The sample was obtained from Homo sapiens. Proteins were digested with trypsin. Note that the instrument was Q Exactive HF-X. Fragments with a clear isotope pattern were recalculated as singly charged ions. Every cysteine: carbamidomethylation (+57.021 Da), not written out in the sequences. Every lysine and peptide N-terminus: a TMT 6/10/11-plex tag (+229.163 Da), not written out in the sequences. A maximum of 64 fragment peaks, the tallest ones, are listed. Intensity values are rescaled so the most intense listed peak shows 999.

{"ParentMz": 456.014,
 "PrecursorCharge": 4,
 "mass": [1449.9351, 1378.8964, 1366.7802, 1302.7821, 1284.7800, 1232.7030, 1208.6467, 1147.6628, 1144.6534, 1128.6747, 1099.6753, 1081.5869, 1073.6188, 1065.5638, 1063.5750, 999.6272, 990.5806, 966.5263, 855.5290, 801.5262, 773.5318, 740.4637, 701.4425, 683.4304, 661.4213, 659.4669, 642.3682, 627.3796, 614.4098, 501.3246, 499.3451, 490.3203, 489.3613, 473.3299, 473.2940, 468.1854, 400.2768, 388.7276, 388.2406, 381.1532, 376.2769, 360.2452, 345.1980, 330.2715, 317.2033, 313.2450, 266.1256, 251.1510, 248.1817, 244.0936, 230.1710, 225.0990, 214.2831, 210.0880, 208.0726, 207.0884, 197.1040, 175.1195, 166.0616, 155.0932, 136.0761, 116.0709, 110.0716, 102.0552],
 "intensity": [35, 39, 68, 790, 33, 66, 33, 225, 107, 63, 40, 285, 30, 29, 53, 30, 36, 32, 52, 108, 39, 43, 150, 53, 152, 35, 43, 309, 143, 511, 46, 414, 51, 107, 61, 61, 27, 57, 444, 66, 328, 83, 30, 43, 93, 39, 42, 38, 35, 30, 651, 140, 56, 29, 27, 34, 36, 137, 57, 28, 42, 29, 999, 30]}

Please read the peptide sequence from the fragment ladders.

The uncharged mass of the precursor at m/z 456.014 (4+) is 1820.027 Da.

y ladder, starting at 19.018 for water plus a proton, read from the C-terminus:
y1 376.2769: +357.2591 = K(+229.16)
y2 490.3203: +114.0434 = N
y3 627.3796: +137.0593 = H
y4 740.4637: +113.0841 = L/I
The gap from the last y ion to the whole peptide (MH+) is 1080.57, which corresponds to residues not identified by this step

b ions in order from the N-terminus, measured from a proton (1.007):
b1 317.2033: +316.1960 = S with the terminal +229.16
b2 388.2406: +71.0373 = A
b3 501.3246: +113.0840 = L/I
b4 614.4098: +113.0852 = L/I
b5 701.4425: +87.0327 = S
b 1081.5869: +380.1444 = residues not identified by this step

Putting the steps together: SALLS{380.1444}LHNK. This is not a full sequence. Leu and Ile weigh the same, so both are written L.

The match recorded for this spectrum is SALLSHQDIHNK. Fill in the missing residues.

- HQD: calculated 380.144, observed 380.1444
Total: 1820.031 Da calculated, 1820.027 Da from the precursor.

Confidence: high
Peak annotations: 110.0716 = imm. H, 230.1710 = cleaved tag, 501.3246 = b(3), 388.2406 = b(2), 490.3203 = y(2), 376.2769 = y(1), 627.3796 = y(3), 1081.5869 = b(8), 701.4425 = b(5), 614.4098 = b(4), 225.0990 = SH internal, 473.3299 = a(3), 317.2033 = b(1), 360.2452 = a(2), 381.1532 = HQD internal, 473.2940 = y(2)-NH3, 468.1854 = SHQD internal, 683.4304 = b(5)-H2O, 1063.5750 = b(8)-H2O, 740.4637 = y(4), 266.1256 = HQ internal, 251.1510 = IH internal, 197.1040 = SH-CO internal, 207.0884 = SH-H2O internal, 966.5263 = y(6)-NH3, 244.0936 = QD internal